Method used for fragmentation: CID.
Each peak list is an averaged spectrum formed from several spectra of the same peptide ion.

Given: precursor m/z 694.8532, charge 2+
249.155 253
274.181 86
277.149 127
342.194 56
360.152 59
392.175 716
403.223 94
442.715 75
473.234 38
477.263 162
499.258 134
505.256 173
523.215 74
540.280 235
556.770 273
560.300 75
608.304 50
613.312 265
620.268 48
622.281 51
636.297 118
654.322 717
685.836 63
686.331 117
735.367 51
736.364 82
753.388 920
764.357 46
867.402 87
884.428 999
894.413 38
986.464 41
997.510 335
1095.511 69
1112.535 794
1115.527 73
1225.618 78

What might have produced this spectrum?
YLDLMVNHEVR
Confidence: 99%
Not ruled out: nothing close

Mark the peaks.
249.155 (a2); 274.181 (y2); 277.149 (b2); 342.194 (int LDL); 360.152 (int DLM); 392.175 (b3); 403.223 (y3); 442.715 (y7++); 473.234 (int LDLM); 477.263 (a4); 499.258 (y8++); 505.256 (b4); 540.280 (y4); 556.770 (y9++); 608.304 (a5); 613.312 (y10++); 636.297 (b5); 654.322 (y5); 685.836 (precursor-H2O++); 686.331 (precursor-NH3++); 735.367 (b6); 736.364 (y6-NH3); 753.388 (y6); 867.402 (y7-NH3); 884.428 (y7); 986.464 (b8); 997.510 (y8); 1095.511 (y9-NH3); 1112.535 (y9); 1225.618 (y10)

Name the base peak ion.
For m/z 884.428, the assignment is y7: the last 7 residues (MVNHEVR), charge 1+.

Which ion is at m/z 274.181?
It is y2 at m/z 274.181: the last 2 residues (VR), charge 1+.

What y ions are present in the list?
y2, y3, y4, y5, y6, y7, y8, y9 and y10.

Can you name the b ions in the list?
b2, b3, b4, b5, b6 and b8.